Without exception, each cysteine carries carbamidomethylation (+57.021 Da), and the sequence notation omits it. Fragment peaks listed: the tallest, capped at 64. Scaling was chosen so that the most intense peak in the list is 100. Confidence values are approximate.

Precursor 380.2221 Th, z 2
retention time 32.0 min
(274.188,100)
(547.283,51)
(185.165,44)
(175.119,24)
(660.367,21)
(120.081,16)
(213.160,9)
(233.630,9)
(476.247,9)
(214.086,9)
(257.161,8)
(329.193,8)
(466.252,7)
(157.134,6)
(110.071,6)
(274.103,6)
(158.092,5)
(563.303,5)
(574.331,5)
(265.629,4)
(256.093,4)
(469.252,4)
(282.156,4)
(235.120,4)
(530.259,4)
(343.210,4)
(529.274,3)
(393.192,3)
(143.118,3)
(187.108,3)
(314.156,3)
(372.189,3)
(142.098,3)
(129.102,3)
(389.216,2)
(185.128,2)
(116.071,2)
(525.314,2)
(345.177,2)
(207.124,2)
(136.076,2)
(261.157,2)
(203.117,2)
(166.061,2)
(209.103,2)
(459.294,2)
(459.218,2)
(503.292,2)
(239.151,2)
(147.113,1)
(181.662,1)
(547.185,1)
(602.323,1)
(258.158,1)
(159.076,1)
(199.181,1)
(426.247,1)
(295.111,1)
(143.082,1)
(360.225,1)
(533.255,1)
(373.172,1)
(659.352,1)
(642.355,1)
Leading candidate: VLASDVR [almost certain]
PTMs: none | Formula: C32H58N10O11 | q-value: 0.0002 | Protein: NADP-dependent alcohol dehydrogenase C (adhC, P9WQC5) | Location: 330-336 | Precursor neutral mass: 758.430 Da | Stretches of unproven order: none
Assignments:
- y2, 274.19
- y5, 547.28
- a2, 185.17
- y1, 175.12
- y6, 660.37
- b2, 213.16
- y4, 476.25
- y2-NH3, 257.16
- internal-LA-CO, 157.13
- internal-ASD, 274.10
- y1-NH3, 158.09
- y5-NH3 2+, 265.63
- internal-ASD-H2O, 256.09
- y5-NH3, 530.26
- y5-H2O, 529.27
- y3-NH3, 372.19
- y3, 389.22
- internal-LA, 185.13
- y4-NH3, 459.22
- internal-AS, 159.08
- internal-ASDV, 373.17
- y6-H2O, 642.36

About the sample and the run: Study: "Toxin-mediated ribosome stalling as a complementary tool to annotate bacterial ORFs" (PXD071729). Source species: Mycobacterium tuberculosis H37Rv. Proteins were digested with trypsin. The experiment used Orbitrap Eclipse as its mass spectrometer.